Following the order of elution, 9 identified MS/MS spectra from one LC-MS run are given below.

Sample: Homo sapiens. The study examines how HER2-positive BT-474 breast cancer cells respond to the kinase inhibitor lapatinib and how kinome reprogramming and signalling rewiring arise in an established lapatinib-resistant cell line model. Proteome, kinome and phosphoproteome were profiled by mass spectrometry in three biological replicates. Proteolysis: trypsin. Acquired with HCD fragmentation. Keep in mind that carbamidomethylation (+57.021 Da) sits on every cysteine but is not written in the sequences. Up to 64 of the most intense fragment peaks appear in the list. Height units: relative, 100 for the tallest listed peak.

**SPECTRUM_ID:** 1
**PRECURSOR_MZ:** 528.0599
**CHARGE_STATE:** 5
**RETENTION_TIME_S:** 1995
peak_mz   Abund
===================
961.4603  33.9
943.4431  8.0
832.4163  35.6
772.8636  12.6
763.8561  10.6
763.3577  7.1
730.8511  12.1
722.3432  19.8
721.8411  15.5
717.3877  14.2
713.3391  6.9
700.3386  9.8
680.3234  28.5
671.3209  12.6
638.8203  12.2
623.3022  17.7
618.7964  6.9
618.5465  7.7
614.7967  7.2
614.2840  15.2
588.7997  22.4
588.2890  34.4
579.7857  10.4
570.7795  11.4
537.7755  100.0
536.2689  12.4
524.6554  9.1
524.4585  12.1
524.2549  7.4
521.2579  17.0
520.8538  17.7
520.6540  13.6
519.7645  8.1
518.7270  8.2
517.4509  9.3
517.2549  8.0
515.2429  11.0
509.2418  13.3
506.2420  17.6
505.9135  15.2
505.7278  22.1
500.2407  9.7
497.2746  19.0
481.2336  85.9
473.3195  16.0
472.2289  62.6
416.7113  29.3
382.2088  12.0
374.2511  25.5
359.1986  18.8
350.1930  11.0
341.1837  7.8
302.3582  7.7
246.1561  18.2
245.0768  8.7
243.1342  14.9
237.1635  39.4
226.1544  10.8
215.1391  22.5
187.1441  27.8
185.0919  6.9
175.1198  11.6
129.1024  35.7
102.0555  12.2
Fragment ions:
* 175.1198 = y1+ +R
* 246.1561 = y2+ +A
* 374.2511 = y3+ +K
* 473.3195 = y4+ +V
* 237.1635 = y4++
* 717.3877 = y6+ +ED
* 359.1986 = y6++
* 832.4163 = y7+ +D
* 416.7113 = y7++
* 961.4603 = y8+ +E
* 481.2336 = y8++
* 537.7755 = y9++ +I
* 638.8203 = y11++ +TT
* 226.1544 = b2+ +KP
* 341.1837 = b3+ +D
* 497.2746 = b5+ +GV
* 536.2689 = b10++
* 579.7857 = b11++ +S
* 623.3022 = b12++ +S
* 680.3234 = b13++ +N
* 730.8511 = b14++ +T
* 350.1930 = y6-H2O++
* 943.4431 = y8-H2O+
* 472.2289 = y8-H2O++
* 570.7795 = b11-H2O++
* 671.3209 = b13-H2O++
* 721.8411 = b14-H2O++
* 772.8636 = b15-NH3++
* 524.2549 = precursor-H2O^5
* 524.4585 = precursor-NH3^5
* 187.1441 = TI-CO internal
* 215.1391 = TI internal
* 243.1342 = IE internal
* 245.0768 = ED internal
* 102.0555 = Imm-E
* 524.6554 = precursor-NH3^5 M+1
* 722.3432 = b14-H2O++ M+1
Top hit: KPDGVKESTESSNTTIEDEDVKAR with an M+1 precursor (confidence 90%)
Protein: Calcium/calmodulin-dependent protein kinase type II subunit delta (CAMK2D, Q13557) | Organism: Homo sapiens

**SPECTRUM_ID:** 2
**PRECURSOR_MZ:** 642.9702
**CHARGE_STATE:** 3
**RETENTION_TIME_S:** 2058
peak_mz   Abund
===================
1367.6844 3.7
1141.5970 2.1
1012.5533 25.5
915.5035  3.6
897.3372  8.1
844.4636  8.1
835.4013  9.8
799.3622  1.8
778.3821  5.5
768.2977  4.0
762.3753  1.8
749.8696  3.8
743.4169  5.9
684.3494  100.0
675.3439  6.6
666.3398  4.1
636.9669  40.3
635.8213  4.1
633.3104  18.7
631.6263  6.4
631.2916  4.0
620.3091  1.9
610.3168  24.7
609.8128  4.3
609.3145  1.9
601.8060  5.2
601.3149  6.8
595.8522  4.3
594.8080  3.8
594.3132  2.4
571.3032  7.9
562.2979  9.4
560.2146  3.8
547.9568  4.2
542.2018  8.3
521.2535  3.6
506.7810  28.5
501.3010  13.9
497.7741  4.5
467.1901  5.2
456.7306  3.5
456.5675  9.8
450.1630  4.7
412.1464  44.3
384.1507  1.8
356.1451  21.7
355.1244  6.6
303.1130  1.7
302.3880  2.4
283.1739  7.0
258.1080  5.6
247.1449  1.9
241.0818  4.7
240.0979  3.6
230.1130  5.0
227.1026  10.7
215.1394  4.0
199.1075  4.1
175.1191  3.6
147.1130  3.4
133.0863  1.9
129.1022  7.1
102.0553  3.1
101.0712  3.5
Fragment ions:
* 147.1130 = y1+ +K
* 743.4169 = y8+
* 844.4636 = y9+ +T
* 915.5035 = y10+ +A
* 1012.5533 = y11+ +P
* 506.7810 = y11++
* 1141.5970 = y12+ +E
* 571.3032 = y12++
* 635.8213 = y13++ +E
* 1367.6844 = y14+ +P
* 684.3494 = y14++
* 749.8696 = y15++ +M
* 778.3821 = y16++ +G
* 835.4013 = y17++ +N
* 258.1080 = b2+ +QE
* 560.2146 = b5+ +NGM
* 129.1022 = y1-H2O+
* 497.7741 = y11-H2O++
* 562.2979 = y12-H2O++
* 675.3439 = y14-H2O++
* 240.0979 = b2-H2O+
* 241.0818 = b2-NH3+
* 355.1244 = b3-NH3+
* 412.1464 = b4-NH3+
* 542.2018 = b5-H2O+
* 768.2977 = b7-H2O+
* 897.3372 = b8-H2O+
* 101.0712 = a1+
* 230.1130 = a2+
* 636.9669 = precursor-H2O+++
* 199.1075 = PE-CO internal
* 227.1026 = PE internal
* 303.1130 = NGM internal
* 356.1451 = PEE internal
* 102.0553 = Imm-E
Top hit: QENGMPEEPATTARGGPGK (confidence 99%)
Error: -0.7 ppm | Protein: Serine/threonine-protein kinase PAK 4 (PAK4, O96013) | Organism: Homo sapiens

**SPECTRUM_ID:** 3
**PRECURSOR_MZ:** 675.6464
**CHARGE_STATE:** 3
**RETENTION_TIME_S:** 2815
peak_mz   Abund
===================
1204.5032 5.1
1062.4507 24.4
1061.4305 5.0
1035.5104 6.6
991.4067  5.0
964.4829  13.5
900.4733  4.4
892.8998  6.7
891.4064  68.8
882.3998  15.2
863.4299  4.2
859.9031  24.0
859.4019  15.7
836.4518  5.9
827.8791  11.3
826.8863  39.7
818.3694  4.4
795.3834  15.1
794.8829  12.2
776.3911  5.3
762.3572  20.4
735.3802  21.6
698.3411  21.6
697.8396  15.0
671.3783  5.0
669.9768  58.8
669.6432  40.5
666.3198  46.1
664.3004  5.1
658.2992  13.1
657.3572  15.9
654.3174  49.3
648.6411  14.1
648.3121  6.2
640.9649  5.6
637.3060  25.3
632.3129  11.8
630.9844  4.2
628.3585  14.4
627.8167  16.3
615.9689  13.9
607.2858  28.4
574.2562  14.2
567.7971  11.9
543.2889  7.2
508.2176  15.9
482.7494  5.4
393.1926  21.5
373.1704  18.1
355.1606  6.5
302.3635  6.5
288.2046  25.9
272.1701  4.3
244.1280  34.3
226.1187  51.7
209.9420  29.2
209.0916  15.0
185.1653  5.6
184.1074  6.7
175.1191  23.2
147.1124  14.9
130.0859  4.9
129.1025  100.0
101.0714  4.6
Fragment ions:
* 175.1191 = y1+ +R
* 393.1926 = y3+ +AM(ox)
* 508.2176 = y4+ +D
* 607.2858 = y5+ +V
* 735.3802 = y6+ +K
* 863.4299 = y7+ +Q
* 964.4829 = y8+ +T
* 482.7494 = y8++
* 1035.5104 = y9+ +A
* 567.7971 = y10++ +V
* 632.3129 = y11++ +E
* 697.8396 = y12++ +M
* 762.3572 = y13++ +E
* 826.8863 = y14++ +E
* 891.4064 = y15++ +E
* 637.3060 = y16+++ +K
* 244.1280 = b2+ +DK
* 373.1704 = b3+ +E
* 1061.4305 = b9+
* 543.2889 = y5-CH4SO+
* 671.3783 = y6-CH4SO+
* 794.8829 = y14-CH4SO++
* 818.3694 = y14-NH3++
* 859.4019 = y15-CH4SO++
* 882.3998 = y15-H2O++
* 226.1187 = b2-H2O+
* 355.1606 = b3-H2O+
* 669.6432 = precursor-H2O+++
* 669.9768 = precursor-NH3+++
* 101.0714 = Imm-Q
* 698.3411 = y12++ M+1
* 795.3834 = y14-CH4SO++ M+1
* 859.9031 = y15-CH4SO++ M+1
Top hit: DKEEEMEVATQKVDAM(ox)R (confidence 99%)
Error: -0.8 ppm | Protein: Serine/threonine-protein kinase MRCK beta (CDC42BPB, Q9Y5S2) | Organism: Homo sapiens

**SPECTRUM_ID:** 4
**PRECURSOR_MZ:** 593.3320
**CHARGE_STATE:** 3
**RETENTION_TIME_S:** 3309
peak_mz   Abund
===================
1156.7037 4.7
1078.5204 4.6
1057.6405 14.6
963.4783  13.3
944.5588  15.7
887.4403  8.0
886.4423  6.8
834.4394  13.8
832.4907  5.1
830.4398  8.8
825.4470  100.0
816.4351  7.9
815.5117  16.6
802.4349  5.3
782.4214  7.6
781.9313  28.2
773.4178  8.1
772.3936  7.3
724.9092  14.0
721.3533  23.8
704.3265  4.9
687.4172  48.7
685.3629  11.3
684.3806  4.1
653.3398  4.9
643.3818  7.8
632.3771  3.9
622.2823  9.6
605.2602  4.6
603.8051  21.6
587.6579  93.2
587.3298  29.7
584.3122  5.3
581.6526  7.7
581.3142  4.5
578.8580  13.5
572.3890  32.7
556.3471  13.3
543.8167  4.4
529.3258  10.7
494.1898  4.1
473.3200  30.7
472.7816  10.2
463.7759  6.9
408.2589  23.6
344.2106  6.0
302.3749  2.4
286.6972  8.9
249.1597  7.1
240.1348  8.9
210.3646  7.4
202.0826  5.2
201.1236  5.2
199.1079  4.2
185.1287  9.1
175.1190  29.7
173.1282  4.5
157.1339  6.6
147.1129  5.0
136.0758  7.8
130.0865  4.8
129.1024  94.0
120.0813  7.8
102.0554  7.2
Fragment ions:
* 175.1190 = y1+ +R
* 473.3200 = y4+ +GLK
* 572.3890 = y5+ +V
* 286.6972 = y5++
* 687.4172 = y6+ +D
* 344.2106 = y6++
* 815.5117 = y7+ +K
* 408.2589 = y7++
* 944.5588 = y8+ +E
* 472.7816 = y8++
* 1057.6405 = y9+ +L
* 529.3258 = y9++
* 1156.7037 = y10+ +V
* 578.8580 = y10++
* 643.3818 = y11++ +E
* 724.9092 = y12++ +Y
* 781.9313 = y13++ +N
* 825.4470 = y14++ +S
* 622.2823 = b5+
* 721.3533 = b6+ +V
* 834.4394 = b7+ +L
* 963.4783 = b8+ +E
* 603.8051 = b10++ +KD
* 653.3398 = b11++ +V
* 802.4349 = b14++ +GLK
* 463.7759 = y8-H2O++
* 773.4178 = y13-NH3++
* 199.1079 = b2-NH3+
* 605.2602 = b5-NH3+
* 704.3265 = b6-NH3+
* 816.4351 = b7-H2O+
* 587.3298 = precursor-H2O+++
* 587.6579 = precursor-NH3+++
* 202.0826 = SN internal
* 494.1898 = SNYE internal
* 102.0554 = Imm-E
* 136.0758 = Imm-Y
Top hit: KSNYEVLEKDVGLKR (confidence 99%)
Error: +0.4 ppm | Protein: Focal adhesion kinase 1 (PTK2, Q05397) | Organism: Homo sapiens

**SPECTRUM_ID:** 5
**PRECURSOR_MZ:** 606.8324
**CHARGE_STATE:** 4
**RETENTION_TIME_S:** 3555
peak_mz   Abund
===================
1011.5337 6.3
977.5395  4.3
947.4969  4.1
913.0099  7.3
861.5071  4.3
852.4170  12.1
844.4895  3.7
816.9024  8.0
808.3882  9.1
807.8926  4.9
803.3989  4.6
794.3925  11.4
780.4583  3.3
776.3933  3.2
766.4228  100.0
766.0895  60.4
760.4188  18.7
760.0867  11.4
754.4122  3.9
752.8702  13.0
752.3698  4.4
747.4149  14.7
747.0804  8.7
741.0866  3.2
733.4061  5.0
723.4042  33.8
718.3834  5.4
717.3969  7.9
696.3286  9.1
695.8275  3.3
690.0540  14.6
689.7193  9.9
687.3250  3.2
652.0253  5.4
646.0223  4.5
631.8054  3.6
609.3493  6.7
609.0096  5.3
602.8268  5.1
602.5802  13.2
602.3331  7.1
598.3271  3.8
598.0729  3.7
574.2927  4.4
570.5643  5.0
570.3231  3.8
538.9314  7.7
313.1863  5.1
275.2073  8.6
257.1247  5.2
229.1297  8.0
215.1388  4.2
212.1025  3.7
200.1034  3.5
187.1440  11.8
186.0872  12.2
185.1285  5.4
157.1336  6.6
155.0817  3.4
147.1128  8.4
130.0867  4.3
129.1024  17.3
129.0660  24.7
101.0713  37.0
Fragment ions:
* 147.1128 = y1+ +K
* 275.2073 = y2+ +K
* 733.4061 = y6+
* 861.5071 = y7+ +K
* 780.4583 = y13++
* 844.4895 = y14++ +Q
* 913.0099 = y15++ +H
* 609.0096 = y15+++
* 977.5395 = y16++ +E
* 652.0253 = y16+++
* 689.7193 = y17+++ +L
* 723.4042 = y18+++ +T
* 747.0804 = y19+++ +A
* 766.0895 = y20+++ +G
* 129.0660 = b2+ +GA
* 186.0872 = b3+ +G
* 257.1247 = b4+ +A
* 129.1024 = y1-H2O+
* 130.0867 = y1-NH3+
* 101.0713 = a2+
* 229.1297 = a4+
* 602.3331 = precursor-H2O++++
* 602.5802 = precursor-NH3++++
* 187.1440 = TL-CO internal
* 200.1034 = AGA internal
* 215.1388 = TL internal
* 602.8268 = precursor-NH3++++ M+1
* 609.3493 = y15+++ M+1
* 690.0540 = y17+++ M+1
* 747.4149 = y19+++ M+1
* 766.4228 = y20+++ M+1
Top hit: GAGATLEHQQEISKIKSELEKK (confidence 99%)
Error: -0.6 ppm | Protein: Serine/threonine-protein kinase MRCK beta (CDC42BPB, Q9Y5S2) | Organism: Homo sapiens

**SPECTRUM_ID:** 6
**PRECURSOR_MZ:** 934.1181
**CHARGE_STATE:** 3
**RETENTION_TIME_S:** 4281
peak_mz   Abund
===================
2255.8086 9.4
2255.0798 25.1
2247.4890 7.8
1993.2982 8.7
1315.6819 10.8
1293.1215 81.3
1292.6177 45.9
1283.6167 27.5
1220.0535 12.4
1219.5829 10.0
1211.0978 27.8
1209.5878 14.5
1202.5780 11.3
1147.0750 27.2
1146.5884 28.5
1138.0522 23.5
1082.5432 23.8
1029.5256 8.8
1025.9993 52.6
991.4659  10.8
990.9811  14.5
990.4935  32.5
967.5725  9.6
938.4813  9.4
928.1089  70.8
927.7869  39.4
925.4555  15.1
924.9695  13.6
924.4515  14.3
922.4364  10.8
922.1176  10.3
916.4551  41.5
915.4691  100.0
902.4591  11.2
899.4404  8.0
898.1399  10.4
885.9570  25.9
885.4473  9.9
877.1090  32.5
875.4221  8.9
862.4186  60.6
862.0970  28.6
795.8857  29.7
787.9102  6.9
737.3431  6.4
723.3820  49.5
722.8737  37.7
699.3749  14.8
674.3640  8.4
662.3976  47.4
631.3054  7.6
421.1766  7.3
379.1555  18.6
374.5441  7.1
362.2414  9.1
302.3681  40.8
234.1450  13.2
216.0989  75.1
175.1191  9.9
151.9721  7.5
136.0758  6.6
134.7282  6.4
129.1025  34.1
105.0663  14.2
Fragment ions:
* 234.1450 = y2+ +SK
* 362.2414 = y3+ +K
* 938.4813 = y7+
* 1209.5878 = y10+ +AEA
* 990.4935 = y16++
* 1025.9993 = y17++ +A
* 1082.5432 = y18++ +L
* 1146.5884 = y19++ +Q
* 1211.0978 = y20++ +E
* 1292.6177 = y21++ +Y
* 216.0989 = b2+ +SQ
* 379.1555 = b3+ +Y
* 795.8857 = b13++
* 1283.6167 = b21++
* 129.1025 = y1-H2O+
* 1138.0522 = y19-NH3++
* 1202.5780 = y20-NH3++
* 922.4364 = b16-H2O++
* 927.7869 = precursor-H2O+++
* 928.1089 = precursor-NH3+++
* 421.1766 = QYE internal
* 136.0758 = Imm-Y
* 1293.1215 = y21++ M+1
Top hit: SQYEQLAEQNRKDAEAWFNEKSK with an M+1 precursor (confidence 90%)
Protein: Keratin, type I cytoskeletal 10 (KRT10, P13645) | Organism: Homo sapiens

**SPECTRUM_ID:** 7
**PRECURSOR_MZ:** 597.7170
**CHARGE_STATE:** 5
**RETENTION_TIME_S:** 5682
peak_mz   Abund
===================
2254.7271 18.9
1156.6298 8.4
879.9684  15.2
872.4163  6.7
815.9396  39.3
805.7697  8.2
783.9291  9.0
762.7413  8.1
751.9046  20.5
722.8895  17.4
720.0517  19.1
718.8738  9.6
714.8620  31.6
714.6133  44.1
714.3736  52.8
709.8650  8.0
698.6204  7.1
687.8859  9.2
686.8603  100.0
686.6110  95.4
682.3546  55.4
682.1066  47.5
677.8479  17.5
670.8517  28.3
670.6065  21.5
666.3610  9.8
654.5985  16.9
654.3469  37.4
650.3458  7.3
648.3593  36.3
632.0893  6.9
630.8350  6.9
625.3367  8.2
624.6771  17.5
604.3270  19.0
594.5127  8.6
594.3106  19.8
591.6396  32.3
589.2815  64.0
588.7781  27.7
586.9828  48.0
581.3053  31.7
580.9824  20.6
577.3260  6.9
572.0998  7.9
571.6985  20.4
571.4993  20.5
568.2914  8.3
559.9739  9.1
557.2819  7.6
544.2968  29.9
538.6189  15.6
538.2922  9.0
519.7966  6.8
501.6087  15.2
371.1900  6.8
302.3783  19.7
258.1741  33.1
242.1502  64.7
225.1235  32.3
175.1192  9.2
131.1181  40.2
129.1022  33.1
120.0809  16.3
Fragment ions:
* 175.1192 = y1+ +R
* 258.1741 = y4++ +LRA
* 751.9046 = y12++
* 501.6087 = y12+++
* 815.9396 = y13++ +Q
* 544.2968 = y13+++
* 879.9684 = y14++ +Q
* 586.9828 = y14+++
* 624.6771 = y15+++ +L
* 648.3593 = y16+++ +A
* 720.0517 = y18+++ +SQ
* 762.7413 = y19+++ +Q
* 242.1502 = b2+ +LQ
* 371.1900 = b3+ +E
* 557.2819 = b10++
* 677.8479 = b12++ +LQ
* 225.1235 = b2-NH3+
* 594.3106 = precursor-NH3^5
* 594.5127 = precursor-NH3^5 M+1
Top hit: LQEAEKQSQALQQELAM(ox)LREELRAR (confidence 99%)
Error: -0.8 ppm | Protein: Serine/threonine-protein kinase MRCK gamma (CDC42BPG, Q6DT37) | Organism: Homo sapiens

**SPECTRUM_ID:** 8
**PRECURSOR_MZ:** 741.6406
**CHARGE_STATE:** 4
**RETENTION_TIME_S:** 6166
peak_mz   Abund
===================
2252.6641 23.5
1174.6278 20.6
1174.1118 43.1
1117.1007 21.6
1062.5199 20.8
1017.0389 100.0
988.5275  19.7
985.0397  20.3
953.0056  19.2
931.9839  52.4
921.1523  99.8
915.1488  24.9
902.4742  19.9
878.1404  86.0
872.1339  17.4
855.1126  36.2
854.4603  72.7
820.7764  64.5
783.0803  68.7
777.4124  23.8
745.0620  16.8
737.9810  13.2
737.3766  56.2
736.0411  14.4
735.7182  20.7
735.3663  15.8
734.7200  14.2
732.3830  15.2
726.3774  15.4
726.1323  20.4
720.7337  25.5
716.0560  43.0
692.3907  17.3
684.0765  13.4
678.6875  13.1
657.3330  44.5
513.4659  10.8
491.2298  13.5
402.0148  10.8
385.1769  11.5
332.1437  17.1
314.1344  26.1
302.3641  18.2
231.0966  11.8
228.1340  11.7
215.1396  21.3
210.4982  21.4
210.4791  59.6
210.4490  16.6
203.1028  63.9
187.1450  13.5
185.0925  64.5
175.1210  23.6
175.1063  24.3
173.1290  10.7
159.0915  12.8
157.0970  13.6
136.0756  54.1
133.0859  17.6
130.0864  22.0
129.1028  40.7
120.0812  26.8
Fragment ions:
* 175.1210 = y1+ +R
* 931.9839 = y15++
* 988.5275 = y16++ +I
* 1017.0389 = y17++ +G
* 716.0560 = y18+++ +L
* 1117.1007 = y19++ +S
* 745.0620 = y19+++
* 1174.1118 = y20++ +N
* 783.0803 = y20+++
* 820.7764 = y21+++ +L
* 854.4603 = y22+++ +T
* 878.1404 = y23+++ +A
* 921.1523 = y24+++ +E
* 203.1028 = b2+ +TT
* 332.1437 = b3+ +E
* 985.0397 = y17-CH4SO++
* 185.0925 = b2-H2O+
* 314.1344 = b3-H2O+
* 385.1769 = b4-H2O+
* 175.1063 = a2+
* 737.3766 = precursor-NH3++++
* 187.1450 = TL-CO internal
* 215.1396 = TL internal
* 228.1340 = LN internal
* 231.0966 = TE internal
Top hit: TTEATLNSLGISEELKEKLRDVM(ox)VDR (confidence 90%)
Error: +1.7 ppm | Protein: Tyrosine-protein kinase receptor UFO (AXL, P30530) | Organism: Homo sapiens

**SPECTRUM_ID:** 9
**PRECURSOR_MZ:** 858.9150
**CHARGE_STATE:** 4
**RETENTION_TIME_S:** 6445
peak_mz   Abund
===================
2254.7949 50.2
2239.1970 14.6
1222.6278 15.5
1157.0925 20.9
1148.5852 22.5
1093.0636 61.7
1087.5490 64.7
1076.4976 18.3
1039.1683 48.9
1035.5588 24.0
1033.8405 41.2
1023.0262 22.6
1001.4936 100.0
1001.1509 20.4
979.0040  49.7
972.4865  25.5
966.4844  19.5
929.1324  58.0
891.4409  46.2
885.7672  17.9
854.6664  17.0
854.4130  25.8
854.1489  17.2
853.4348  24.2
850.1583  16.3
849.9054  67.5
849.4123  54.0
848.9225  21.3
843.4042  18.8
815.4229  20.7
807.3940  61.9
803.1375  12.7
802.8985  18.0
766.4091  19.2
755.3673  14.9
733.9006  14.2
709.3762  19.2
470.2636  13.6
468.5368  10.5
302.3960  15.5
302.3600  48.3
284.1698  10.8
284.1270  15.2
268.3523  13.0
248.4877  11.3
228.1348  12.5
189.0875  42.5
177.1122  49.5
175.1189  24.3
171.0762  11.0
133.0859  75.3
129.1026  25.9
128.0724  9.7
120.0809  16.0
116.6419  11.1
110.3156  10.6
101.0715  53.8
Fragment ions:
* 175.1189 = y1+ +R
* 979.0040 = y15++
* 1035.5588 = y16++ +L
* 1093.0636 = y17++ +D
* 1157.0925 = y18++ +Q
* 1222.6278 = y19++ +M
* 815.4229 = y19+++
* 853.4348 = y20+++ +N
* 891.4409 = y21+++ +N
* 929.1324 = y22+++ +L
* 1001.1509 = y24+++ +SE
* 1039.1683 = y25+++ +N
* 189.0875 = b2+ +TS
* 1148.5852 = y18-NH3++
* 171.0762 = b2-H2O+
* 854.1489 = precursor-H2O++++
* 854.4130 = precursor-NH3++++
* 101.0715 = Imm-Q
* 854.6664 = precursor-NH3++++ M+1
* 1001.4936 = y24+++ M+1
Top hit: TSQNSELNNMQDLVEDYKKKYEDEINKR with an M+1 precursor (confidence 85%)
Protein: Keratin, type II cytoskeletal 2 epidermal (KRT2, P35908) | Organism: Homo sapiens